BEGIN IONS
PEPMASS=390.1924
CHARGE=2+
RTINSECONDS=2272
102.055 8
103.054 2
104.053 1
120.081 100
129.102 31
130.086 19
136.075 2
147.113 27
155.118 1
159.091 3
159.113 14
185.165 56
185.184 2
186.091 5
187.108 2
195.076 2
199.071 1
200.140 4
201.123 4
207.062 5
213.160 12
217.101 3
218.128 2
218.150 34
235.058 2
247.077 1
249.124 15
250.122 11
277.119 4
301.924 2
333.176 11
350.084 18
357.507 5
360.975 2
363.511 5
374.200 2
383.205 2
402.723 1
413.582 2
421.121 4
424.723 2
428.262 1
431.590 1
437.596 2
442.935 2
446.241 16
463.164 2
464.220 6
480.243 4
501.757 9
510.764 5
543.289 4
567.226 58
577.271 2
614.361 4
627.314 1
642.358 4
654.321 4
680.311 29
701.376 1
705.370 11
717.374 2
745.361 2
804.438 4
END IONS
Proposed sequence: VLCMDAK
Posterior probability: 0.99
Alternatives: none found
Mass error: -1.9 ppm
Bonds covered: 6 of 6
Protein's organism: Mus musculus
Stretches of unproven order: none
Peak identities:
m/z 147.113: y1
m/z 218.150: y2
m/z 333.176: y3
m/z 464.220: y4
m/z 567.226: y5
m/z 680.311: y6
m/z 213.160: b2
m/z 129.102: y1-H2O
m/z 130.086: y1-NH3
m/z 200.140: y2-H2O
m/z 201.123: y2-NH3
m/z 185.165: a2
m/z 207.062: CM-CO internal
m/z 217.101: LC internal
m/z 235.058: CM internal
m/z 247.077: MD internal
m/z 350.084: CMD internal
m/z 421.121: CMDA internal
m/z 104.053: Imm-M

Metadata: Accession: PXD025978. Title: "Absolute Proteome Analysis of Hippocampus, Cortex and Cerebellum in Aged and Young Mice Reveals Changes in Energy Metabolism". organism=Mus musculus. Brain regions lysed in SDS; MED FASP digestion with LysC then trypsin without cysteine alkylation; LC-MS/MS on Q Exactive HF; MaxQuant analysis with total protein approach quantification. Recorded for this sample: strain: C57BL/10J; extract: SDS lysate, MED FASP LysC and trypsin digest. Digestion: trypsin. Fragmentation: HCD; instrument: Q Exactive HF.